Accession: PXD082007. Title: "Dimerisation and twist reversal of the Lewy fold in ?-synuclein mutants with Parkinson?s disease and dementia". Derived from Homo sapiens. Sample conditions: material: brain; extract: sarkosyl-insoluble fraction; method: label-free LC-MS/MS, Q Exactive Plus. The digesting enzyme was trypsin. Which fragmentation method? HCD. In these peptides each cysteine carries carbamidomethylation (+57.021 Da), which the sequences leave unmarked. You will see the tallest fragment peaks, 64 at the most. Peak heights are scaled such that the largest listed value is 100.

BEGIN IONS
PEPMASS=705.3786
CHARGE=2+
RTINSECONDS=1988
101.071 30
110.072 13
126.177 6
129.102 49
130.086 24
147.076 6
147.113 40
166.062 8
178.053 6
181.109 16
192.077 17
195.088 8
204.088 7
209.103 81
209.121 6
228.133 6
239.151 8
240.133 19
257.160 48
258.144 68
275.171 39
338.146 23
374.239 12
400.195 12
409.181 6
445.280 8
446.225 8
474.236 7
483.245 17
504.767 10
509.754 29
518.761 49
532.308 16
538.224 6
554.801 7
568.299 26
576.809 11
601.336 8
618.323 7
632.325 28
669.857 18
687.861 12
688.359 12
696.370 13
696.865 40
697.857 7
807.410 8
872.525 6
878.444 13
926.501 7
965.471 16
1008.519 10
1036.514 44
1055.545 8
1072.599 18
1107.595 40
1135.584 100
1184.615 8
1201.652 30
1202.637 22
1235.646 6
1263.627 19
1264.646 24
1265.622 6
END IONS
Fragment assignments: 147.113 y1; 275.171 y2; 374.239 y3; 445.280 y4; 532.308 y5; 872.525 y8; 1072.599 y10; 1201.652 y11; 601.336 y11++; 669.857 y12++; 209.103 b2; 338.146 b3; 409.181 b4; 538.224 b5; 807.410 b7; 878.444 b8; 965.471 b9; 483.245 b9++; 1036.514 b10; 518.761 b10++; 1135.584 b11; 568.299 b11++; 632.325 b12++; 129.102 y1-H2O; 130.086 y1-NH3; 257.160 y2-H2O; 258.144 y2-NH3; 1184.615 y11-NH3; 474.236 b9-H2O++; 509.754 b10-H2O++; 181.109 a2; 1008.519 a10; 1107.595 a11; 696.370 prec-H2O++; 696.865 prec-NH3++; 228.133 int VQ; 101.071 imm Q; 110.072 imm H
Proposed peptide: AHEAERIASAVQK
Certainty: 99%
Calculated mass: 1408.7423 Da; Error: +0.3 ppm; Matched intensity: 79%; Source protein: Laminin subunit gamma-1 (LAMC1, P11047); Taxon: Homo sapiens